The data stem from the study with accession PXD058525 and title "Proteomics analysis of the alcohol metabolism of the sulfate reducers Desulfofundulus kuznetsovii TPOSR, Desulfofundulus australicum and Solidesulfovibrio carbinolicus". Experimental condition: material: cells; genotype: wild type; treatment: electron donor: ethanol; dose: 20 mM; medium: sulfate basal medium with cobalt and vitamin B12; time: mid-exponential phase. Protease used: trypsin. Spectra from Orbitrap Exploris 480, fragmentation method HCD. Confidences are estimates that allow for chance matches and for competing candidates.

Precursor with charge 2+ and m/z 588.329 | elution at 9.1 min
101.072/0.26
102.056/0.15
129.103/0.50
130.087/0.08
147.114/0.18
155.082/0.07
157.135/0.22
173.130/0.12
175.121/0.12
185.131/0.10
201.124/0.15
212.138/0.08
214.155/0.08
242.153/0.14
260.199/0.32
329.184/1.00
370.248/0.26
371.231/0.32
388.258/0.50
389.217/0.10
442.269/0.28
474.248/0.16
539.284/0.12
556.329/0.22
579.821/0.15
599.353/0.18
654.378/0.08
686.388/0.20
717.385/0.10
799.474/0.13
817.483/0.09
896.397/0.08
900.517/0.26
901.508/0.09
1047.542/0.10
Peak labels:
101.07 imm(Q)
129.10 y1-18
130.09 y1-17
147.11 y1
389.22 y4
556.33 parent-64^2
579.82 parent-17^2
599.35 y6
686.39 y7
799.47 y8
900.52 y9
1047.54 y10
Call: KM[Oxidation]TLSPIGGQK
Conf.: secure, 99%
PTMs: oxidation on M2
Calculated monoisotopic mass: 1174.6380 Da
Intensity explained: 34%
Bonds covered: 7 of 10
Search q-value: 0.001
Source protein: 30S ribosomal protein S1 (C3Y92_12240, A0A4P6HRL5)